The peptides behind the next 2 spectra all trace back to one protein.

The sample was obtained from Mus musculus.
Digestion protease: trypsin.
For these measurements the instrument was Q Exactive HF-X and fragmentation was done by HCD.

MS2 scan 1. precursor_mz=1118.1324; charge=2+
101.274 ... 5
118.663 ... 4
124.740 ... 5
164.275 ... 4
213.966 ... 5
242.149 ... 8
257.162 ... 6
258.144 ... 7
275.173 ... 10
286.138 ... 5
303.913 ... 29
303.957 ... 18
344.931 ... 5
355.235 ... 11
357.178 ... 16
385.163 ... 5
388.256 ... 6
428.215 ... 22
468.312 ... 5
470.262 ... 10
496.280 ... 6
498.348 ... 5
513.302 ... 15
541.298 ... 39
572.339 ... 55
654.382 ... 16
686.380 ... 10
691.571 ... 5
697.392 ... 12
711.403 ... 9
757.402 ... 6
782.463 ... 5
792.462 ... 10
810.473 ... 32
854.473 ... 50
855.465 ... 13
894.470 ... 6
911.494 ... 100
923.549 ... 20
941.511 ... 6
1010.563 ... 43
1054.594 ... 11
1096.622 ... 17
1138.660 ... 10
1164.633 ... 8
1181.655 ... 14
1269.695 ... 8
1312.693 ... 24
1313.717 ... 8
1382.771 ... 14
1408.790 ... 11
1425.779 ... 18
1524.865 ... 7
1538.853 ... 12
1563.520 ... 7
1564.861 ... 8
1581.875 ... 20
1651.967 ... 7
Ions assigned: y9 911.49; y5 572.34; y8 854.47; y10 1010.56; b6 541.30; b9 810.47; y12 1312.69; b5 428.22; y15 1581.88; b10 923.55; y13 1425.78; b4 357.18; b7 654.38; a6 513.30; y11 1181.66; b11 1054.59; internal GLAI 355.24; b9-H2O 792.46; y6 686.38; y2 275.17; b8 711.40; y15-NH3 1564.86; y11-NH3 1164.63; internal LQ 242.15; y14 1524.87; y2-NH3 258.14; y2-H2O 257.16; y3 388.26; y9-NH3 894.47; internal DGL 286.14
Candidate: ADGLAILGVLMK(+43.01)VGPANPSLQK, probability 0.90

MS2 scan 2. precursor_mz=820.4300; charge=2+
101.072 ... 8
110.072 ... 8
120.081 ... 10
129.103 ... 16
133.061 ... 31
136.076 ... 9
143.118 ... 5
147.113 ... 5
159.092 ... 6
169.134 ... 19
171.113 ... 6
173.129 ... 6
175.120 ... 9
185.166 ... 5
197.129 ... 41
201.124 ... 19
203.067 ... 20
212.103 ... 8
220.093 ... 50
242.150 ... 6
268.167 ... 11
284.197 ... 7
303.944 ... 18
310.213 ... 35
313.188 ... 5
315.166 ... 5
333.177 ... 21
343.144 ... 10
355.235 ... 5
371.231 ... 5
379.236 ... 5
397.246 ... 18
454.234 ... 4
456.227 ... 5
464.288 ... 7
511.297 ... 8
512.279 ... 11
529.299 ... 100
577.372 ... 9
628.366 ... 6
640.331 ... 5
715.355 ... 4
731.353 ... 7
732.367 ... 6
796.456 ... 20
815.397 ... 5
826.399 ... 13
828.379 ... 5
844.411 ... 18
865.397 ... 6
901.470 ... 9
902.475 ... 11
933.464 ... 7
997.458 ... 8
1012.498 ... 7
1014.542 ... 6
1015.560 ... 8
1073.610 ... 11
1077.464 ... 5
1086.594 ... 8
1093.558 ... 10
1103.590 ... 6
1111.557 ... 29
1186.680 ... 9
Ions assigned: b6 529.30; y2 220.09; internal VP 197.13; internal PVL 310.21; y1 133.06; b12 1111.56; y3 333.18; y8 796.46; y2-NH3 203.07; internal VP-CO 169.13; internal LS 201.12; internal PVLS 397.25; b9 844.41; b9-H2O 826.40; internal PAV 268.17; b12-H2O 1093.56; internal PAVPVL 577.37; b3 284.20; internal PAVPV 464.29; b11 1012.50; internal LS-CO 173.13; b2 171.11; y6 628.37; y3-H2O 315.17; b7-H2O 640.33; a2 143.12; b4 371.23
Candidate: GLLSSAEGEPAVPVLSN, probability 0.99

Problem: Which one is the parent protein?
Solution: Carbonic anhydrase 1 (Ca1, P13634).

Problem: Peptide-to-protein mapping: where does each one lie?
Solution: ADGLAILGVLMKVGPANPSLQK (139-160), GLLSSAEGEPAVPVLSN (229-245).

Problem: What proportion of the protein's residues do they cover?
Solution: The coverage comes to 39 of 261 residues, or 15%.